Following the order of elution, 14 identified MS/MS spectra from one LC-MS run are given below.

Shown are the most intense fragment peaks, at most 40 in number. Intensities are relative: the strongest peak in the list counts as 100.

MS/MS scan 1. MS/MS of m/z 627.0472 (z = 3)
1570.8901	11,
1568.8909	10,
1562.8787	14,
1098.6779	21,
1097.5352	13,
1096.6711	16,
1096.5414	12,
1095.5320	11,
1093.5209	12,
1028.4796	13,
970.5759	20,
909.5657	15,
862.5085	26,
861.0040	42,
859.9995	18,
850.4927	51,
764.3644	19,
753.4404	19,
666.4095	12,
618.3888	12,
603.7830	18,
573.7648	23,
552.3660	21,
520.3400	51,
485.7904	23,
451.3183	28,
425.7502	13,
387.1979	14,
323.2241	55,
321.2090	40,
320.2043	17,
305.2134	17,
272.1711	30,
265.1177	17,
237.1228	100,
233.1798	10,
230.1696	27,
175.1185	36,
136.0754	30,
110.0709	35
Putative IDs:
#1 [+304.2071]-GK[+304.2071]DHK[+304.2071]EPR - high
Elemental formula: C64[13C]21H142N18[15N]6O22; Error: -3.2 ppm; Bonds covered: 3 of 7; Protein: Adipocyte enhancer-binding protein 1 (AEBP1, Q8IUX7); Residues: 361-368; Species: Homo sapiens
Fragment matches:
y1: 175.1185
y2: 272.1711
y5: 970.5759
y5^2: 485.7904
b3: 909.5657
imm. H: 110.0709
tag ion: 305.2134

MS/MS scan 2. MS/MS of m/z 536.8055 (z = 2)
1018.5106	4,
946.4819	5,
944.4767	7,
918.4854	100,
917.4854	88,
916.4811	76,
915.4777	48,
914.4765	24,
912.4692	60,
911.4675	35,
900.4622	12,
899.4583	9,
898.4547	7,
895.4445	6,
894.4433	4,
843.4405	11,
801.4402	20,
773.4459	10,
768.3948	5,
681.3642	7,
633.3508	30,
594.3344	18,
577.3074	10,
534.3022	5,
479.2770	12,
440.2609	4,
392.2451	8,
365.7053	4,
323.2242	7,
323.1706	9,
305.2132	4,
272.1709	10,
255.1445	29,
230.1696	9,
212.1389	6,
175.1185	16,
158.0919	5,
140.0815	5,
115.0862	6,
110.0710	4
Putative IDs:
#1 [+304.2071]-SSPGPAPR - very high
Elemental formula: C40[13C]7H78N12[15N]2O14; Error: -3.1 ppm; Bonds covered: 5 of 7; Protein: Transmembrane protein 245 (TMEM245, Q9H330); Residues: 15-22; Species: Homo sapiens
Fragment matches:
y1: 175.1185
y2: 272.1709
y4: 440.2609
y6: 594.3344
y7: 681.3642
b1: 392.2451
b2: 479.2770
b4: 633.3508
b6: 801.4402
y1-NH3: 158.0919
y2-NH3: 255.1445
y6-NH3: 577.3074
a6: 773.4459
int. PGPA: 323.1706
tag ion: 305.2132

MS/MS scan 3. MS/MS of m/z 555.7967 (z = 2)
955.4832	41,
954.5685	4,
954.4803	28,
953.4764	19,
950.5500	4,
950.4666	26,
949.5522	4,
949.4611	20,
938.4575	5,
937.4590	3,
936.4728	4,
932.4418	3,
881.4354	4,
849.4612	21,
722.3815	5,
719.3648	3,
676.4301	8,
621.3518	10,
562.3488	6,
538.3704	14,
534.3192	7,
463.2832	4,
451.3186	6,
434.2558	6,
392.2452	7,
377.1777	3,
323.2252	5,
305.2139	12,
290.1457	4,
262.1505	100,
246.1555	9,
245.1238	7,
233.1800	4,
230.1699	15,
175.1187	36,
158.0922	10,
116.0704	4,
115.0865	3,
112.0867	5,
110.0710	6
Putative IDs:
#1 [+304.2071]-SVAC[+57.0215]VDR - very high
Elemental formula: C39[13C]7H80N12[15N]2O15S; Error: -3.2 ppm; Bonds covered: 5 of 6; Protein: Cartilage acidic protein 1 (CRTAC1, Q9NQ79); Residues: 179-185; Species: Homo sapiens
Fragment matches:
y1: 175.1187
y2: 290.1457
b1: 392.2452
b3: 562.3488
b4: 722.3815
b6: 936.4728
y1-NH3: 158.0922
imm. R-NH3: 112.0867
tag ion: 305.2139

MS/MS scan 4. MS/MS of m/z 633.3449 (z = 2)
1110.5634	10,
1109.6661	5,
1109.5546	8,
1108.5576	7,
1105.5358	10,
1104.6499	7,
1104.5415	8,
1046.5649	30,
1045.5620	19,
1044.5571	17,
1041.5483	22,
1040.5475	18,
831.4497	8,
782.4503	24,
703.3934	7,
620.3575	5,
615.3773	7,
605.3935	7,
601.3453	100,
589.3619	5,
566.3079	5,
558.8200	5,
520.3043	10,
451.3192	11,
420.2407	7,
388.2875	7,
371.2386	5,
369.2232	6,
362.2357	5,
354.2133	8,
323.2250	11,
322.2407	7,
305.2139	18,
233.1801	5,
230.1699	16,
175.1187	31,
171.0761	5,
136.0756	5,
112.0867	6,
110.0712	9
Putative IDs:
#1 [+304.2071]-DSLM[+15.9949]QPVR - high
Elemental formula: C47[13C]7H93N13[15N]2O17S; Error: -1.4 ppm; Bonds covered: 4 of 7; Protein: Vacuolar protein sorting-associated protein 4A (VPS4A, Q9UN37); Residues: 340-347; Species: Homo sapiens
Fragment matches:
y1: 175.1187
y3: 371.2386
b1: 420.2407
b3: 620.3575
y3-NH3: 354.2133
y7-CH4SO: 782.4503
b4-CH4SO: 703.3934
b5-CH4SO: 831.4497
p-CH4SO^2: 601.3453
imm. R-NH3: 112.0867
tag ion: 305.2139

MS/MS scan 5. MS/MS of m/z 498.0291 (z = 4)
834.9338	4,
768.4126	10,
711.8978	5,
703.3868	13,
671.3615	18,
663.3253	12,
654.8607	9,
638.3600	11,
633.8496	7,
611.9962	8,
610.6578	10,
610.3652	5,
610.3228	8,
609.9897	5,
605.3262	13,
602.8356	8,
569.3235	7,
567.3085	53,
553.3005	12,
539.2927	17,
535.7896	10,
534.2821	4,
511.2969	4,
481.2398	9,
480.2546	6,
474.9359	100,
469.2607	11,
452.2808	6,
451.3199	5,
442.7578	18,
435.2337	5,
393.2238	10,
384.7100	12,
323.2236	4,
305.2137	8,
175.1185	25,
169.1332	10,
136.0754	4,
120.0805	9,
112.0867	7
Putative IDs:
#1 [+304.2071]-FDPVRGEVPPRYPR - very high
Elemental formula: C85[13C]7H142N24[15N]2O23; Error: -2.2 ppm; Bonds covered: 7 of 13; Protein: Hemopexin (HPX, P02790); Residues: 209-222; Species: Homo sapiens
Fragment matches:
y1: 175.1185
y3: 435.2337
y6^2: 393.2238
y7^2: 442.7578
y9^2: 535.7896
y12^2: 711.8978
y12^3: 474.9359
b1: 452.2808
b2: 567.3085
b7^2: 553.3005
b8^2: 602.8356
y5-NH3: 671.3615
y6-NH3: 768.4126
y6-NH3^2: 384.7100
y10-NH3^2: 605.3262
y11-NH3^2: 654.8607
y12-NH3^2: 703.3868
int. PVRGE: 539.2927
int. PVRGEV: 638.3600
imm. R-NH3: 112.0867
imm. F: 120.0805
imm. Y: 136.0754
tag ion: 305.2137

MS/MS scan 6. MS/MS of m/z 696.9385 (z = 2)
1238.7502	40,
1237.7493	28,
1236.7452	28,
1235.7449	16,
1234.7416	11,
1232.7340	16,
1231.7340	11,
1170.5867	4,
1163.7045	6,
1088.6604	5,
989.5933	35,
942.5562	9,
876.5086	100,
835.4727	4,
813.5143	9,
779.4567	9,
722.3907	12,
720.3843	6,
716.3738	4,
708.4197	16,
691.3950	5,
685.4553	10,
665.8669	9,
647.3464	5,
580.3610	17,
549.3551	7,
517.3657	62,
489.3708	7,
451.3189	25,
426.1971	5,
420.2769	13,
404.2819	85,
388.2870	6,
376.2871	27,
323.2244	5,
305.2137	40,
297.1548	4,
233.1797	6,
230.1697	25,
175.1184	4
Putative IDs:
#1 [+304.2071]-VLPAQEK[+304.2071] - very high
Elemental formula: C51[13C]14H111N11[15N]4O17; Error: -0.6 ppm; Bonds covered: 6 of 6; Protein: Leiomodin-1 (LMOD1, P29536); Residues: 566-572; Species: Homo sapiens
Fragment matches:
y1: 451.3189
y2: 580.3610
y3: 708.4197
y4: 779.4567
y5: 876.5086
y6: 989.5933
b1: 404.2819
b2: 517.3657
b4: 685.4553
b5: 813.5143
b6: 942.5562
y3-NH3: 691.3950
a1: 376.2871
a2: 489.3708
int. PAQ: 297.1548
int. PAQE: 426.1971
tag ion: 305.2137

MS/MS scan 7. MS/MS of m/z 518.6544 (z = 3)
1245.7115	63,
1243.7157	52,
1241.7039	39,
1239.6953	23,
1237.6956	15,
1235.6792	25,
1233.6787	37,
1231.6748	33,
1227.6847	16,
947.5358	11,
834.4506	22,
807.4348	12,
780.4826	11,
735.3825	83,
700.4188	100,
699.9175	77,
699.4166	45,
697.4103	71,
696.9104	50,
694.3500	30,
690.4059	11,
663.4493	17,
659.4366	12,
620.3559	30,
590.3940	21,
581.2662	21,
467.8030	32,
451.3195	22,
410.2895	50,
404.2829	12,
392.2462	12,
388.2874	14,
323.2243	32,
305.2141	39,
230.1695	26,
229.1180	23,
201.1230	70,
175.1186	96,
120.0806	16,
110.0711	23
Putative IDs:
#1 [+304.2071]-SLDDVIK[+304.2071]R - very high
Elemental formula: C56[13C]14H122N14[15N]4O20; Error: -1.3 ppm; Bonds covered: 6 of 7; Protein: Aldehyde dehydrogenase 1A1 (ALDH1A1, P00352); Residues: 413-420; Species: Homo sapiens
Fragment matches:
y1: 175.1186
y4^2: 410.2895
y5^2: 467.8030
b1: 392.2462
b3: 620.3559
b4: 735.3825
b5: 834.4506
b6: 947.5358
y2-NH3: 590.3940
tag ion: 305.2141

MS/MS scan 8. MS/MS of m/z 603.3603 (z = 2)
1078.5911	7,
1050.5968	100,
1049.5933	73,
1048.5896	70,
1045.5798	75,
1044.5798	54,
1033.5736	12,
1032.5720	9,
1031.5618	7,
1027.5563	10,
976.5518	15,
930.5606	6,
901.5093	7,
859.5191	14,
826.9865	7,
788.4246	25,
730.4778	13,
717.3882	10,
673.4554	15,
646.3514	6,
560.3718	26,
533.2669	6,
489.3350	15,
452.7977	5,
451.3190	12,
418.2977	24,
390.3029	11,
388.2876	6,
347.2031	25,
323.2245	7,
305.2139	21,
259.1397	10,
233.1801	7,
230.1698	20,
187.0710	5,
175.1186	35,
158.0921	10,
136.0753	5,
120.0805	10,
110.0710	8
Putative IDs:
#1 [+304.2071]-LAAIGEATR - very high
Elemental formula: C46[13C]7H93N13[15N]2O16; Error: -3.3 ppm; Bonds covered: 8 of 8; Protein: Plectin (PLEC, Q15149); Residues: 1976-1984; Species: Homo sapiens
Fragment matches:
y1: 175.1186
y3: 347.2031
y5: 533.2669
y6: 646.3514
y7: 717.3882
y8: 788.4246
b1: 418.2977
b2: 489.3350
b3: 560.3718
b4: 673.4554
b5: 730.4778
b6: 859.5191
b7: 930.5606
y1-NH3: 158.0921
y2-NH3: 259.1397
a1: 390.3029
tag ion: 305.2139

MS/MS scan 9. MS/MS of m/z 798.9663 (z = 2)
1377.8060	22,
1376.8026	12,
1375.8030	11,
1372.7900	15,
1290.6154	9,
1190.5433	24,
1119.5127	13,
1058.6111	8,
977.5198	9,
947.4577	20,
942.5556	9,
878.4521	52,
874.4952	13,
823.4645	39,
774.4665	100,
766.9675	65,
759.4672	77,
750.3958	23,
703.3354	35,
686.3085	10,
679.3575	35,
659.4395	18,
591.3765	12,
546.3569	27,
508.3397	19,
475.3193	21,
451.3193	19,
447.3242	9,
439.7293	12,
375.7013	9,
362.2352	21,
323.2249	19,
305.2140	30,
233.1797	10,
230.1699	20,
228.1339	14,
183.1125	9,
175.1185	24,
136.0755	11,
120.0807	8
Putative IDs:
#1 [+304.2071]-GIALDPAM[+15.9949]GK[+304.2071] - very high
Elemental formula: C58[13C]14H123N13[15N]4O20S; Error: -1.4 ppm; Bonds covered: 8 of 9; Protein: Prolow-density lipoprotein receptor-related protein 1 (LRP1, Q07954); Residues: 327-336; Species: Homo sapiens
Fragment matches:
y1: 451.3193
y2: 508.3397
y5: 823.4645
b1: 362.2352
b2: 475.3193
b3: 546.3569
b4: 659.4395
b5: 774.4665
b7: 942.5556
y3-CH4SO: 591.3765
y5-CH4SO: 759.4672
y6-CH4SO: 874.4952
y8-CH4SO: 1058.6111
a2: 447.3242
p-CH4SO^2: 766.9675
tag ion: 305.2140

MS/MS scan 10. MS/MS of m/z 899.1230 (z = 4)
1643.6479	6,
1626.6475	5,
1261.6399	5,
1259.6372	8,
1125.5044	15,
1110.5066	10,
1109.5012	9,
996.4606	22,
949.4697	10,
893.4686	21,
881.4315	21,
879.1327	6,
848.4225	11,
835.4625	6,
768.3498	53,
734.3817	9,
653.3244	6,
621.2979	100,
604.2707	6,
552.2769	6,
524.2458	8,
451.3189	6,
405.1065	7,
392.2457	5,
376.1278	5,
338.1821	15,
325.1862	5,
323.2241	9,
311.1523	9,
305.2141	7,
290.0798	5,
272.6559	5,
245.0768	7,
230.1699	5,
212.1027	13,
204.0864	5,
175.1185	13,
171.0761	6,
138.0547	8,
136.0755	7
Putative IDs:
#1 [+304.2071]-SC[+57.0215]TDIDEC[+57.0215]EDNPNIC[+57.0215]DGGQC[+57.0215]TNIPGEYR - very high
Elemental formula: C136[13C]7H222N40[15N]2O58S4; Error: -4.0 ppm; Bonds covered: 17 of 27; Protein: Fibrillin-1 (FBN1, P35555); Residues: 1235-1262; Species: Homo sapiens
Fragment matches:
y1: 175.1185
y2: 338.1821
y4: 524.2458
y5: 621.2979
y5^2: 311.1523
y6: 734.3817
y7: 848.4225
y8: 949.4697
y9: 1109.5012
y14: 1626.6475
b1: 392.2457
b2: 552.2769
b3: 653.3244
b4: 768.3498
b5: 881.4315
b6: 996.4606
b7: 1125.5044
b11: 1643.6479
y5-NH3: 604.2707
int. NP: 212.1027
int. DE: 245.0768
int. EC[+57.0215]: 290.0798
int. PNI: 325.1862
int. C[+57.0215]TN: 376.1278
int. DEC[+57.0215]: 405.1065
imm. Y: 136.0755
tag ion: 305.2141
y9+i: 1110.5066

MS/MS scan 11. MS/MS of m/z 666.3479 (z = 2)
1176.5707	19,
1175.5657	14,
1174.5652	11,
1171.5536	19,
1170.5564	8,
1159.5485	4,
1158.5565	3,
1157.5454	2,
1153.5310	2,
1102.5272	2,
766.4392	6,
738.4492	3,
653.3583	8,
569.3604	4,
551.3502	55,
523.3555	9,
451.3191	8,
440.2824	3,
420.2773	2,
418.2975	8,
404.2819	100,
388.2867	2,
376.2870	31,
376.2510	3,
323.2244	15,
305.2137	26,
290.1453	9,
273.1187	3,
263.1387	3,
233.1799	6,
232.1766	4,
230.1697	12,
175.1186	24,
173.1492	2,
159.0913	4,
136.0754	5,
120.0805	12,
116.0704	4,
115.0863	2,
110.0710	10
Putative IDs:
#1 [+304.2071]-GFSGIFEDR - high
Elemental formula: C54[13C]7H91N13[15N]2O18; Error: -2.2 ppm; Bonds covered: 4 of 8; Protein: Platelet-derived growth factor receptor beta (PDGFRB, P09619); Residues: 178-186; Species: Homo sapiens
Fragment matches:
y1: 175.1186
y2: 290.1453
b4: 653.3583
b5: 766.4392
y2-NH3: 273.1187
a5: 738.4492
imm. F: 120.0805
tag ion: 305.2137

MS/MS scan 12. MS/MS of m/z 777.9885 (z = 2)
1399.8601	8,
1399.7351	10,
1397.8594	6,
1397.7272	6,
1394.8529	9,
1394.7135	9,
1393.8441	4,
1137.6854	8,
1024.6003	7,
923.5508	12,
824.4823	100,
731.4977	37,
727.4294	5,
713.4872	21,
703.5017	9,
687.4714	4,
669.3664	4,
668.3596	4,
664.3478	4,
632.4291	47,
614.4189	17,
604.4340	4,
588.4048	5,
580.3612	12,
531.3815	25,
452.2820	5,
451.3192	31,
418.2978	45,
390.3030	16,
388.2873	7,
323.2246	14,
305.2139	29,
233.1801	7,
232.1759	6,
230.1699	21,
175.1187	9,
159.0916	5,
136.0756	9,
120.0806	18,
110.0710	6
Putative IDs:
#1 [+304.2071]-LLTVPFEK[+304.2071] - very high
Elemental formula: C62[13C]14H125N11[15N]4O18; Error: -3.4 ppm; Bonds covered: 7 of 7; Protein: 6-phosphogluconolactonase (PGLS, O95336); Residues: 247-254; Species: Homo sapiens
Fragment matches:
y1: 451.3192
y2: 580.3612
y3: 727.4294
y4: 824.4823
y5: 923.5508
y6: 1024.6003
y7: 1137.6854
b1: 418.2978
b2: 531.3815
b3: 632.4291
b4: 731.4977
b3-H2O: 614.4189
b4-H2O: 713.4872
a1: 390.3030
a3: 604.4340
a4: 703.5017
imm. F: 120.0806
tag ion: 305.2139

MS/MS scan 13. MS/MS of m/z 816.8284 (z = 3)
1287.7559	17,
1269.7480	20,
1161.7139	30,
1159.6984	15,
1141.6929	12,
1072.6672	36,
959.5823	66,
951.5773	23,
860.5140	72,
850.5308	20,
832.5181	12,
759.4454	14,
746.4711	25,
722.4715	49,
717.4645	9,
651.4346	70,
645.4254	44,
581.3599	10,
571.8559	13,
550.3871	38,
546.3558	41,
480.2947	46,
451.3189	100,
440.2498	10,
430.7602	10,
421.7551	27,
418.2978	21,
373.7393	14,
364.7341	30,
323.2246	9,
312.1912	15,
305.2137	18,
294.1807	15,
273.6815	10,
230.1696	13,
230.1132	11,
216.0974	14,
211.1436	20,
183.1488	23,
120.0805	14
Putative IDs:
#1 [+304.2071]-LQVTNVLSQPLTQATVK[+304.2071] - very high
Elemental formula: C97[13C]14H192N24[15N]4O32; Error: +1.0 ppm; Bonds covered: 15 of 16; Protein: Dolichyl-diphosphooligosaccharide--protein glycosyltransferase subunit 2 (RPN2, P04844); Residues: 290-306; Species: Homo sapiens
Fragment matches:
y1: 451.3189
y2: 550.3871
y3: 651.4346
y4: 722.4715
y5: 850.5308
y6: 951.5773
y8: 1161.7139
y8^2: 581.3599
b1: 418.2978
b2: 546.3558
b3: 645.4254
b4: 746.4711
b5: 860.5140
b6: 959.5823
b7: 1072.6672
b8: 1159.6984
b9: 1287.7559
y5-H2O: 832.5181
b8-H2O: 1141.6929
b9-H2O: 1269.7480
int. PL-CO: 183.1488
int. PL: 211.1436
int. TN: 216.0974
int. TQ: 230.1132
int. PLT-H2O: 294.1807
int. PLT: 312.1912
int. QPLT: 440.2498
tag ion: 305.2137

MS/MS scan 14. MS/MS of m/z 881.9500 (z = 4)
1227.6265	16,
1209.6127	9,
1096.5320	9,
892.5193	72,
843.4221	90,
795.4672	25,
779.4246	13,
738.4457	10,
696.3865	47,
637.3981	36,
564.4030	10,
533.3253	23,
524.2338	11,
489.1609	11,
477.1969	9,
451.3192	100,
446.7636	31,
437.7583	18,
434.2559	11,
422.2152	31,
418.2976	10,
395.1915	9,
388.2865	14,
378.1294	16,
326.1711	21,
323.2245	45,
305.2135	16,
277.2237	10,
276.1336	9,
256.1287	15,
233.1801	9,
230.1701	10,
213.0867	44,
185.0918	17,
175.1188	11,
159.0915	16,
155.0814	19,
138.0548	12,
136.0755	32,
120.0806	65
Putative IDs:
#1 [+304.2071]-EVYM[+15.9949]PSSIFQDDFVIPDISEPGTWK[+304.2071] - high
Elemental formula: C150[13C]14H244N30[15N]4O49S; Error: -0.3 ppm; Bonds covered: 10 of 24
Fragment matches:
y1: 451.3192
y2: 637.3981
y3: 738.4457
y4: 795.4672
y5: 892.5193
y5^2: 446.7636
b1: 434.2559
b2: 533.3253
b3: 696.3865
b4: 843.4221
b8: 1227.6265
y5-H2O^2: 437.7583
b4-CH4SO: 779.4246
b7-H2O: 1096.5320
b8-H2O: 1209.6127
int. PG: 155.0814
int. PS: 185.0918
int. PD: 213.0867
int. PGT: 256.1287
int. FQ: 276.1336
int. IPD: 326.1711
int. DDF: 378.1294
int. DDFV: 477.1969
imm. F: 120.0806
imm. Y: 136.0755
imm. W: 159.0915
tag ion: 305.2135

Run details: Organism: Homo sapiens. Digestion was done with trypsin. The measurements used Orbitrap Exploris 480 as the mass spectrometer and HCD for fragmentation.